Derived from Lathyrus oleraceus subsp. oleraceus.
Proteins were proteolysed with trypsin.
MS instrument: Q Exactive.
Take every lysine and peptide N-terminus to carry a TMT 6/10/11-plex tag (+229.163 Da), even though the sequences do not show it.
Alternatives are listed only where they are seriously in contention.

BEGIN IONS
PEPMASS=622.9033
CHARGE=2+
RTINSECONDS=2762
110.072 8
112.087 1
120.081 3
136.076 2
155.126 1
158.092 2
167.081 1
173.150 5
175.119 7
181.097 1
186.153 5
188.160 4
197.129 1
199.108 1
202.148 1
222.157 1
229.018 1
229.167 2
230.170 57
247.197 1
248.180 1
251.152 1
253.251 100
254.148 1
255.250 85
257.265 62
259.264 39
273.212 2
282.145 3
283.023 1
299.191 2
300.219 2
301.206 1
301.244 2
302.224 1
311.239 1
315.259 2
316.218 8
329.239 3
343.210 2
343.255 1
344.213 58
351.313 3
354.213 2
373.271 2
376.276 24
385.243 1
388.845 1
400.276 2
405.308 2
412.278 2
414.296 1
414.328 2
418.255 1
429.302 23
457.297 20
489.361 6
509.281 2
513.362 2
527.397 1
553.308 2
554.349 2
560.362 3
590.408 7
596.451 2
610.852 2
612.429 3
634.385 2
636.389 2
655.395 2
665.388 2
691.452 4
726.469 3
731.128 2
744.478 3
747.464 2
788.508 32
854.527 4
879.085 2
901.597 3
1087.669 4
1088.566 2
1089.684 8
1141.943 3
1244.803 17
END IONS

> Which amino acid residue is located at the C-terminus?
Residue: lysine (K).

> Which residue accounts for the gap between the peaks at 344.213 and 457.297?
The residue matching the gap of 113.084 is leucine or isoleucine (L/I), residue mass 113.084.

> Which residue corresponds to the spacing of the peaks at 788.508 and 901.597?
Subtraction gives 113.089, which matches the residue mass of leucine or isoleucine (L/I) (113.084).

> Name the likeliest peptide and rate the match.
NIPTTLK - 0.99

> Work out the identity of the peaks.
344.213 b1, 230.170 whole tag, 788.508 y5, 376.276 y1, 429.302 a2, 457.297 b2, 1244.803 precursor, 316.218 a1, 590.408 y3, 489.361 y2, 691.452 y4, 901.597 y6, 554.349 b3, 655.395 b4

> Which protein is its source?
Bifunctional aspartokinase/homoserine dehydrogenase 1 (KIW84_071920, A0A9D4ZWH6, Pisum sativum), residues 282 to 288; it is shared, with other genes numbering 1.